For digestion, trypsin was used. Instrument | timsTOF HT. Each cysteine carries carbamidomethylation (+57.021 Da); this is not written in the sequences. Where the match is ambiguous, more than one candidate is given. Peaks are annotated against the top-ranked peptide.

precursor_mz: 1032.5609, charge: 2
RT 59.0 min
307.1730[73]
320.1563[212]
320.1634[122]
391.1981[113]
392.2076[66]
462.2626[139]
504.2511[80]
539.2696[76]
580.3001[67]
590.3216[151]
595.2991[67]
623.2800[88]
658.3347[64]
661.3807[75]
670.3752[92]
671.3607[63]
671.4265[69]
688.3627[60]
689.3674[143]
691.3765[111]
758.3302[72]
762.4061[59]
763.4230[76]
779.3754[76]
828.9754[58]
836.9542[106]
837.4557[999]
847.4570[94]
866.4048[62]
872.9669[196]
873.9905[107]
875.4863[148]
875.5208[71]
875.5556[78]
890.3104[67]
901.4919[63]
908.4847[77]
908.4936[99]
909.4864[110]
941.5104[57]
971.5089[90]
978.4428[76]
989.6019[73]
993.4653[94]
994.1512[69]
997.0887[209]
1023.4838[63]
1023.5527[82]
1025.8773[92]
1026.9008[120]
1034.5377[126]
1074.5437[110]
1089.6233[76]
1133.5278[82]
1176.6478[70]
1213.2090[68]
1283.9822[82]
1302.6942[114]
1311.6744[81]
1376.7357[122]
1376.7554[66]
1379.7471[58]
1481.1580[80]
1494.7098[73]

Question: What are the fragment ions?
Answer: 462.2626: y(4), 590.3216: y(6) +GA, 691.3765: y(7) +T, 762.4061: y(8) +A, 875.4863: y(9) +L, 1089.6233: y(11) +TI, 1376.7357: y(14) +TDA, 837.4557: y(17)++ +PSI, 872.9669: y(18)++ +A, 908.4936: y(19)++ +A, 320.1634: b(3) +TFA, 391.1981: b(4) +A, 688.3627: b(7) +PSI, 1302.6942: b(13), 1023.5527: prec-H2O++

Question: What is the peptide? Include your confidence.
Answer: TFAAPSITDATILATGASLSR
Est. probability: 0.99

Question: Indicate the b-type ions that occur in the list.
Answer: b3, b4, b7 and b13.